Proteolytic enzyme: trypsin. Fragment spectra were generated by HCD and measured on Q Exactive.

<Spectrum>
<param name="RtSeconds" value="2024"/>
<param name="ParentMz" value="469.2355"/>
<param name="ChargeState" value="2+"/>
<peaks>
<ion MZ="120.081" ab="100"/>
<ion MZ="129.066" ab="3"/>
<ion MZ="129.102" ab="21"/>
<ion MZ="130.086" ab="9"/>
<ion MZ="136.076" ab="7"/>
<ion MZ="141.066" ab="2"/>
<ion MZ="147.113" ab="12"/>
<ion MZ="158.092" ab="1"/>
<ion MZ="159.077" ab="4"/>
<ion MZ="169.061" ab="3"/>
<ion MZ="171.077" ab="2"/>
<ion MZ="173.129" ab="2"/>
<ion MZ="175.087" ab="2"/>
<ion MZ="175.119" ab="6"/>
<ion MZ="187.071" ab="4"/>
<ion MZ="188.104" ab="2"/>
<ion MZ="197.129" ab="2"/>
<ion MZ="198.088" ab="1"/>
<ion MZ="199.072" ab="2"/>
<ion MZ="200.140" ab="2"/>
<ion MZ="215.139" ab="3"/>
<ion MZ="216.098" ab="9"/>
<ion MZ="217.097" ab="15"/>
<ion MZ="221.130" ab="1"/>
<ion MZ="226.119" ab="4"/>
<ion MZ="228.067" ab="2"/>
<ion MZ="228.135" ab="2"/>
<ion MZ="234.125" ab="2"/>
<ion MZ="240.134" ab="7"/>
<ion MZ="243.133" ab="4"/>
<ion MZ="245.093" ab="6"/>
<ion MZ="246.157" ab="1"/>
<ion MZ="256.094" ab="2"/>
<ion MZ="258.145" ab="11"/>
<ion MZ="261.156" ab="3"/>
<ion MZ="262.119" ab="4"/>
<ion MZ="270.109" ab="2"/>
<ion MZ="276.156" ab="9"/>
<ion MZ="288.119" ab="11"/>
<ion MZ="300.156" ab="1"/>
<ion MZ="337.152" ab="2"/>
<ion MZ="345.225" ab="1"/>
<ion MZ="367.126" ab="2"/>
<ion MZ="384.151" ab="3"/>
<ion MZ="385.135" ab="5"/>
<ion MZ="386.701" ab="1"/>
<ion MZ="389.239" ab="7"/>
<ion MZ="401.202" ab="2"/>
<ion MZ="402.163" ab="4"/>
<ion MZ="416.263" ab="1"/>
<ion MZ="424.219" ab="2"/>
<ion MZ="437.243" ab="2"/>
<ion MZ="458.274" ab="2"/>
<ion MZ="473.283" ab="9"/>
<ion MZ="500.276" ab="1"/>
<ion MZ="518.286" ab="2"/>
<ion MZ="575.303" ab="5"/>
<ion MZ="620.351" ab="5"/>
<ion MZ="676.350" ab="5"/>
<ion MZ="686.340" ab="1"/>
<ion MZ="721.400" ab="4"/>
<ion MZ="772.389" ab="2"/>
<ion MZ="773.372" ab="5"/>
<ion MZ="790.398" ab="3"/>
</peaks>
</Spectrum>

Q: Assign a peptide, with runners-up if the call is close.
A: {"FNTGEIEK": 0.99}

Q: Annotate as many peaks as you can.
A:
* 120.081 = imm F
* 129.102 = y1-H2O
* 130.086 = y1-NH3
* 141.066 = internal TG-H2O
* 147.113 = y1
* 159.077 = internal TG
* 169.061 = internal GE-H2O
* 187.071 = internal GE
* 188.104 = internal NT-CO
* 198.088 = internal NT-H2O
* 215.139 = internal EI-CO
* 216.098 = internal NT
* 234.125 = a2
* 243.133 = internal EI
* 245.093 = b2-NH3
* 258.145 = y2-H2O
* 262.119 = b2
* 270.109 = internal TGE-H2O
* 276.156 = y2
* 288.119 = internal TGE
* 300.156 = internal GEI
* 386.701 = y7-H2O²⁺
* 389.239 = y3
* 401.202 = internal TGEI
* 402.163 = internal NTGE
* 500.276 = y4-H2O
* 518.286 = y4
* 575.303 = y5
* 676.350 = y6
* 772.389 = y7-H2O
* 773.372 = y7-NH3
* 790.398 = y7

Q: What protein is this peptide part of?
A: Cytoplasmic filament protein A (cfpA, Q73PF7), residues 135 to 142.

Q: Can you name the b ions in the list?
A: b2.

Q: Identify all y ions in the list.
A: y1, y2, y3, y4, y5, y6 and y7.

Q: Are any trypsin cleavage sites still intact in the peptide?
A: No missed sites.